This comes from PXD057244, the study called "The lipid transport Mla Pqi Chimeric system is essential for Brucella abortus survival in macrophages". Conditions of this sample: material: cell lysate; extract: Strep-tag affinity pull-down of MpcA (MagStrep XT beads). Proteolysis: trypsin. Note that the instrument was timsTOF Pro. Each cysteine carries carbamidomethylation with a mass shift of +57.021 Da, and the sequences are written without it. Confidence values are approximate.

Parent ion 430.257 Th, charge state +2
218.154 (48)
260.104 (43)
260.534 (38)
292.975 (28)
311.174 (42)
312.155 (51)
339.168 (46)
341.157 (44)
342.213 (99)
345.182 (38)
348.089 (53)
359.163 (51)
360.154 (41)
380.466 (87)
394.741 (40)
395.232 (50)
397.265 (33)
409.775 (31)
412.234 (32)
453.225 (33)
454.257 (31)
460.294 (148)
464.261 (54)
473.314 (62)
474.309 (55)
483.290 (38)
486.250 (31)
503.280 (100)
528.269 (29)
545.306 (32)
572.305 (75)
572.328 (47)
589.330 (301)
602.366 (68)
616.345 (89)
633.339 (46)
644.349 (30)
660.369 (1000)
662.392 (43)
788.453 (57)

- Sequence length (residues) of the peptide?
  8 amino acid residues.

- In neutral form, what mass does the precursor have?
  Evaluating 2 × (m/z − 1.00728) gives 858.499 Da.

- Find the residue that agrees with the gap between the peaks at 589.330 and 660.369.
  The residue matching the gap of 71.039 is alanine (A), residue mass 71.037.

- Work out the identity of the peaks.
  y4 = 460.294; y5 +E = 589.330; y6 +A = 660.369; y7 +K = 788.453; y7(2+) = 394.741; b6 = 572.305; y3-NH3 = 342.213

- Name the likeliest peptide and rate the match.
  - AKAETALR (confidence 0.90)

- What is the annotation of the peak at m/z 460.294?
  m/z 460.294 is due to y4, that is, the last 4 residues (TALR), charge 1+.

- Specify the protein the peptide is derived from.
  Multifunctional fusion protein (secF, Q57CH6), residues 109 to 116.